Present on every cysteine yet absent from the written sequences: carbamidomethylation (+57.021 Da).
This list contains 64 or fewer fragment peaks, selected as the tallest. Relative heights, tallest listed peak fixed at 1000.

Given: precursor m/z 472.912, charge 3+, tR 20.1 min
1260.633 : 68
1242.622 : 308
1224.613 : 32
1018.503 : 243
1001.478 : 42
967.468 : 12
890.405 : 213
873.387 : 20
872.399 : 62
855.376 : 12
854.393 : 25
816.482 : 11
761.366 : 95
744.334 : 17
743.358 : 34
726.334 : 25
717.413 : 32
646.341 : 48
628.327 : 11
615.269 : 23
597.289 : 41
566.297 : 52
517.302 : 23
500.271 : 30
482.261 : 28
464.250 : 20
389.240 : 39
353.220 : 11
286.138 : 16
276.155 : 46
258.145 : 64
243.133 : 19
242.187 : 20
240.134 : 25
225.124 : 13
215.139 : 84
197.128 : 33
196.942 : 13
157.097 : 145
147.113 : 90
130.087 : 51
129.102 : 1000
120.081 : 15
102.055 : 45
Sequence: GVELKEDEQLEK - 99%
Modifications: none | Monoisotopic mass: 1415.7144 Da | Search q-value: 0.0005 | Source protein: Proteasome subunit beta (SMACR_00313, A0A8S9A878)
Annotated peaks: 129.102 is a2, 1242.622 is y10-18, 1018.503 is y8, 890.405 is y7, 157.097 is b2, 761.366 is y6, 147.113 is y1, 215.139 is internal-EL-28, 1260.633 is y10, 258.145 is a3, 872.399 is y7-18, 566.297 is y9^2, 130.087 is y1-17, 646.341 is y5, 276.155 is y2, 102.055 is immonium E, 1001.478 is y8-17, 389.240 is y3, 743.358 is y6-18, 500.271 is y4-17, 517.302 is y4, 242.187 is internal-LK, 873.387 is y7-17, 243.133 is internal-EL, 744.334 is y6-17, 286.138 is b3, 225.124 is internal-EL-18, 628.327 is y5-18

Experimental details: Source species: Sordaria macrospora. Conditions of this sample: strain: R19027 (wild type); genotype: wild type; genome: PRJNA391581; material: mycelium; time: 7 days; medium: BMM liquid medium; method: trypsin digestion, pH 8. The digesting enzyme was trypsin.